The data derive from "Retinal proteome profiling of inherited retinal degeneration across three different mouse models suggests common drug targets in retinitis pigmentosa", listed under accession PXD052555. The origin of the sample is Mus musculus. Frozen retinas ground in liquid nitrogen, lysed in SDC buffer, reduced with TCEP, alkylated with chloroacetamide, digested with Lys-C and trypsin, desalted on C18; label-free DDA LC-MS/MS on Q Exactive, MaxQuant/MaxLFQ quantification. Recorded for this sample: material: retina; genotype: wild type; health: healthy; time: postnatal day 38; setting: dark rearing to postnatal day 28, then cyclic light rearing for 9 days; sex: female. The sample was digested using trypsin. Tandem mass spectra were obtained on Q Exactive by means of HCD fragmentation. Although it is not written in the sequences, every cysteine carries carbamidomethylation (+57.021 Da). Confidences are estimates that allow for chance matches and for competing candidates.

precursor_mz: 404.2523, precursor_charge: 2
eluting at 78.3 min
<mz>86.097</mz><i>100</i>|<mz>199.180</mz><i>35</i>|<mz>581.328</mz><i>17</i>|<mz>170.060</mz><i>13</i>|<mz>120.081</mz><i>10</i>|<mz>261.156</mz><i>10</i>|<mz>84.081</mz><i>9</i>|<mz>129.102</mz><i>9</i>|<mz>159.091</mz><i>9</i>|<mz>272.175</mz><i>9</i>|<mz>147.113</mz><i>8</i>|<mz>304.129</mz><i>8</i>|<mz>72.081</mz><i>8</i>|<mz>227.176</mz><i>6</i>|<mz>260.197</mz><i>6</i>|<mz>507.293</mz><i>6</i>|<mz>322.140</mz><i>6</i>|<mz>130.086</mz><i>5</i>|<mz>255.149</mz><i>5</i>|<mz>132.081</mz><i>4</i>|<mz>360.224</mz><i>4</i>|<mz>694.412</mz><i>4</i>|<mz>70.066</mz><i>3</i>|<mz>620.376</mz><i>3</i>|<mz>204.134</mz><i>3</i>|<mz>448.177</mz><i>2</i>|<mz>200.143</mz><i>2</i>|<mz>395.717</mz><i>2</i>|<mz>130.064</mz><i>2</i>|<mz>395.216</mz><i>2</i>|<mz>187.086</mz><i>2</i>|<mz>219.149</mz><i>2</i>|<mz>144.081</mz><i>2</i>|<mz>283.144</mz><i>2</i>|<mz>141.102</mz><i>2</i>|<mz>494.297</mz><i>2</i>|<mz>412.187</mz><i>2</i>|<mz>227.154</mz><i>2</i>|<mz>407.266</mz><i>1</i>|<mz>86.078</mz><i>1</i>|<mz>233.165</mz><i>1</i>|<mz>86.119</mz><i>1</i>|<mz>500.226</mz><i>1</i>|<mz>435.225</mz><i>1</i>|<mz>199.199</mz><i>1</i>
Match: LLSSFLK (likely); LISSFLK (long shot)
The I/L forms fit the peaks equally well.
Observed mass: 806.490 Da
Peak annotations, taking the likeliest candidate:
147.11 y1 +K
260.20 y2 +L
407.27 y3 +F
494.30 y4 +S
581.33 y5 +S
694.41 y6 +L
227.18 b2 +LL
129.10 y1-18
130.09 y1-17
199.18 a2
304.13 internal-SSF-18
322.14 internal-SSF
435.23 internal-LSSF
84.08 K-17 immonium
86.10 L/I immonium
120.08 F immonium